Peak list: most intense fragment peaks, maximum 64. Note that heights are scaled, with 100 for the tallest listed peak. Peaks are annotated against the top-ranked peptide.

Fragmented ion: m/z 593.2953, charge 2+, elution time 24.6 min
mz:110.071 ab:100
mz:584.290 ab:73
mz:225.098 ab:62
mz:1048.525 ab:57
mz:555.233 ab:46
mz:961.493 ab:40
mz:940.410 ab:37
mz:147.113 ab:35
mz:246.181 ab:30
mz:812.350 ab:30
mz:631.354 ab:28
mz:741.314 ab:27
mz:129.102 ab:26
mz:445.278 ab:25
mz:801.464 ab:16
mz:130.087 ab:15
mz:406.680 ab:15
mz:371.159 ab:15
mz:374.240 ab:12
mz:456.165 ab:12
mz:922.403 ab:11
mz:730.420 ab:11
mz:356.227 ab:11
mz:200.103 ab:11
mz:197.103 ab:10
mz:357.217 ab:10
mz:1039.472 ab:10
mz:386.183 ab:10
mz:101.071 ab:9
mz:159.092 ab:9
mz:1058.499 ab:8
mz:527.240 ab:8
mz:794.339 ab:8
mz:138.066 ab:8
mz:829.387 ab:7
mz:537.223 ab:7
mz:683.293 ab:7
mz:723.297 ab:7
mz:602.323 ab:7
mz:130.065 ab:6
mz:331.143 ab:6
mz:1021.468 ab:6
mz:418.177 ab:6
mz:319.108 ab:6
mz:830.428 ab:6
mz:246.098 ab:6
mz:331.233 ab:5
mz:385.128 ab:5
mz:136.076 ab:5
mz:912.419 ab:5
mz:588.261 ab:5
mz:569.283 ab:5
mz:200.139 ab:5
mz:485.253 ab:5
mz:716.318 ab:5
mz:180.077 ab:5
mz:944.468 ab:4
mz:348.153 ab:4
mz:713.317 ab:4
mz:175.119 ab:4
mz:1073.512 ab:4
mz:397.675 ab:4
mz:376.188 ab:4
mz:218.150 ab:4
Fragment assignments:
m/z 147.113: y1+ +K
m/z 246.181: y2+ +V
m/z 374.240: y3+ +Q
m/z 445.278: y4+ +A
m/z 631.354: y5+ +W
m/z 730.420: y6+ +V
m/z 801.464: y7+ +A
m/z 961.493: y8+ +C[+57.0215]
m/z 1048.525: y9+ +S
m/z 225.098: b2+ +HS
m/z 385.128: b3+ +C[+57.0215]
m/z 456.165: b4+ +A
m/z 555.233: b5+ +V
m/z 741.314: b6+ +W
m/z 371.159: b6++
m/z 812.350: b7+ +A
m/z 406.680: b7++
m/z 940.410: b8+ +Q
m/z 1039.472: b9+ +V
m/z 129.102: y1-H2O+
m/z 130.087: y1-NH3+
m/z 356.227: y3-H2O+
m/z 357.217: y3-NH3+
m/z 944.468: y8-NH3+
m/z 537.223: b5-H2O+
m/z 723.297: b6-H2O+
m/z 794.339: b7-H2O+
m/z 397.675: b7-H2O++
m/z 922.403: b8-H2O+
m/z 1021.468: b9-H2O+
m/z 197.103: a2+
m/z 527.240: a5+
m/z 713.317: a6+
m/z 912.419: a8+
m/z 584.290: precursor-H2O++
m/z 200.103: int(AQ)
m/z 319.108: int(SC[+57.0215]A)
m/z 331.143: int(C[+57.0215]AV)
m/z 386.183: int(WAQ)
m/z 418.177: int(SC[+57.0215]AV)
m/z 485.253: int(VWAQ)
m/z 101.071: Imm-Q
m/z 110.071: Imm-H
m/z 159.092: Imm-W
Leading candidate: HSC[+57.0215]AVWAQVK (confident)
Modified residues: carbamidomethylation on C3; Calculated mass: 1184.5761 Da; Error: -0.0 ppm; Explained intensity: 89%; Bond coverage: 9 of 9; Observed mass: 1184.576 Da

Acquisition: The sample: run type: standard. Note that fragmentation was by HCD. Origin: chemical peptide synthesis.